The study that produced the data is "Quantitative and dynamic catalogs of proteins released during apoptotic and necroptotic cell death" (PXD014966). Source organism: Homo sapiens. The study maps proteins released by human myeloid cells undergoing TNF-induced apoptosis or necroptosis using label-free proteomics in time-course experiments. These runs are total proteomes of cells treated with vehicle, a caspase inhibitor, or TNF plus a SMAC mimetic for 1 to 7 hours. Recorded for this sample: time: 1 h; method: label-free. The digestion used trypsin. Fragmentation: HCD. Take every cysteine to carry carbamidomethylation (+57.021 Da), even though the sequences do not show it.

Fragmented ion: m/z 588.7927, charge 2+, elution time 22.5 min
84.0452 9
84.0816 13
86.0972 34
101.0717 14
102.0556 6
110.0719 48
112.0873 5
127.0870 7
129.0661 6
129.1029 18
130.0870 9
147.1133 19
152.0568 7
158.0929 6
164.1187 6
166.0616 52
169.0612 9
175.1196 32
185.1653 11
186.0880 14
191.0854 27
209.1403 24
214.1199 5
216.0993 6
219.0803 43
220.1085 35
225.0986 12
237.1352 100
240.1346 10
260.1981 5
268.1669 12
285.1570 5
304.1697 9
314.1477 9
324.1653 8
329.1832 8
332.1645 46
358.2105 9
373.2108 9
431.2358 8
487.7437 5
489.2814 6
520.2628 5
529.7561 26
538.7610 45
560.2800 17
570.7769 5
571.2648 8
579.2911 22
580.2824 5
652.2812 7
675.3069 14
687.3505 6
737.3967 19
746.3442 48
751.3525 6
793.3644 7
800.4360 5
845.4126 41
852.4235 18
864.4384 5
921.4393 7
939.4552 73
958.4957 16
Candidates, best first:
1. M[Oxidation]ALVADEQQR 0.90
Share of listed intensity explained: 34%; Bond coverage: 7 of 9; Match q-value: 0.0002; Organism: Homo sapiens; Neutral mass: 1175.571 Da
Peaks accounted for:
| m/z | ion |
|---|---|
| 175.1196 | y1 |
| 560.2800 | y4 |
| 675.3069 | y5 |
| 845.4126 | y7 |
| 958.4957 | y8 |
| 219.0803 | b2 |
| 332.1645 | b3 |
| 431.2358 | b4 |
| 746.3442 | b7 |
| 158.0929 | y1-NH3 |
| 268.1669 | b3-CH4SO |
| 191.0854 | a2 |
| 304.1697 | a3 |
| 84.0452 | E-H2O immonium |
| 86.0972 | L/I immonium |
| 101.0717 | Q immonium |
| 102.0556 | E immonium |
| 112.0873 | R-NH3 immonium |